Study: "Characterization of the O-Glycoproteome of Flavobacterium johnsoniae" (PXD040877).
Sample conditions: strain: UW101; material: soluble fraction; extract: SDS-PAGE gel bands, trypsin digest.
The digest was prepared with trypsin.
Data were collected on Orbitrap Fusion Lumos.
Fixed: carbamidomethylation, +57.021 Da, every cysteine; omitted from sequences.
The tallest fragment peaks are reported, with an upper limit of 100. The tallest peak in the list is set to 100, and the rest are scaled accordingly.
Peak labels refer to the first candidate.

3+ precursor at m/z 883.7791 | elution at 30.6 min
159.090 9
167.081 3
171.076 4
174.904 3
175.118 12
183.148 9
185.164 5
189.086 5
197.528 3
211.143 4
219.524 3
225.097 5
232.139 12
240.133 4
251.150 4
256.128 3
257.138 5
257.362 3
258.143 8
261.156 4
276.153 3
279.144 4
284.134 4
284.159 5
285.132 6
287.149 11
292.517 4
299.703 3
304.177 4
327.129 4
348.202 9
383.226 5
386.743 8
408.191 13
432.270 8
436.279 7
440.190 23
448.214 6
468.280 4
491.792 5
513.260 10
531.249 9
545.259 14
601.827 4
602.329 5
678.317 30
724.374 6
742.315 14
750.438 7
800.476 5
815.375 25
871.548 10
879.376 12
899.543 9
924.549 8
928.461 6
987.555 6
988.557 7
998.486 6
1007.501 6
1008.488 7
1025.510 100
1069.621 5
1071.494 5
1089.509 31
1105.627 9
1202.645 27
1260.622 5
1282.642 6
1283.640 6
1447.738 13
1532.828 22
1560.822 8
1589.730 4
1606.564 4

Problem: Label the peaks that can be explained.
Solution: 175.118: y1, 232.139: y2, 448.214: y4, 742.315: y6, 879.376: y7, 440.190: y7 2+, 1089.509: y9, 545.259: y9 2+, 304.177: b2, 432.270: b3, 800.476: b7, 899.543: b8, 1202.645: b11, 601.827: b11 2+, 1447.738: b14, 724.374: b14 2+, 1560.822: b15, 531.249: y5-CH4SO, 678.317: y6-CH4SO, 815.375: y7-CH4SO, 408.191: y7-CH4SO 2+, 928.461: y8-CH4SO, 1025.510: y9-CH4SO, 1071.494: y9-H2O, 513.260: y9-CH4SO 2+, 1282.642: y12-CH4SO, 287.149: b2-NH3, 491.792: b9-H2O 2+, 1069.621: b10-H2O, 871.548: a8, 1532.828: a15, 240.133: int. SGI-H2O, 256.128: int. PGT, 258.143: int. SGI, 348.202: int. PIH, 468.280: int. PGTLV, 602.329: b11 2+ 13C, 1283.640: y12-CH4SO 13C

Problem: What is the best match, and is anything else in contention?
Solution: FRKPGTLVTSN(deam)TSGIPIHFM(ox)SEGR
Est. probability: 98%

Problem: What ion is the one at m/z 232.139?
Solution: m/z 232.139 is y2: the last 2 residues (GR), charge 1+.

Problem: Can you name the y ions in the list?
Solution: y1, y2, y4, y6, y7 and y9.